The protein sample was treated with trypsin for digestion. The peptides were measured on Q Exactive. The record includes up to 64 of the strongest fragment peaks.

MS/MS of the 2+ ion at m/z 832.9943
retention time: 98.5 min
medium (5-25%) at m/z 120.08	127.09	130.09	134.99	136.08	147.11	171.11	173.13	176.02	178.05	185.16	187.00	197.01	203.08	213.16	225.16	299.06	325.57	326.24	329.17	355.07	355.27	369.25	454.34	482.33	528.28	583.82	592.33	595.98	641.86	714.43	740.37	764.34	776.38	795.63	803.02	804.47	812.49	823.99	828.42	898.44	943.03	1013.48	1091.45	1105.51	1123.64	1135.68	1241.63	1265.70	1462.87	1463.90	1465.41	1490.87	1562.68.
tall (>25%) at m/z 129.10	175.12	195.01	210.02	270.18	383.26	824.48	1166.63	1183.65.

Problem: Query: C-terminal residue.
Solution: R, that is, arginine.

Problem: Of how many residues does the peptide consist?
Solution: Number of residues: 15.

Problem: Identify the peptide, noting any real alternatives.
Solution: GLVLVPSRELAQQVR - 0.99

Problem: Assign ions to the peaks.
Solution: 171.11 b2+ | 175.12 y1+ | 185.16 internal LV-CO | 213.16 internal LV | 270.18 b3+ | 326.24 internal LVL | 355.27 a4+ | 383.26 b4+ | 454.34 a5+ | 482.33 b5+ | 583.82 y10-NH3++ | 592.33 y10++ | 641.86 y11++ | 714.43 y6+ | 804.47 y14++ | 823.99 precursor-H2O++ | 824.48 precursor-NH3++ | 1135.68 b11+ | 1166.63 y10-NH3+ | 1183.65 y10+ | 1265.70 y11-NH3+ | 1462.87 a14+ | 1490.87 b14+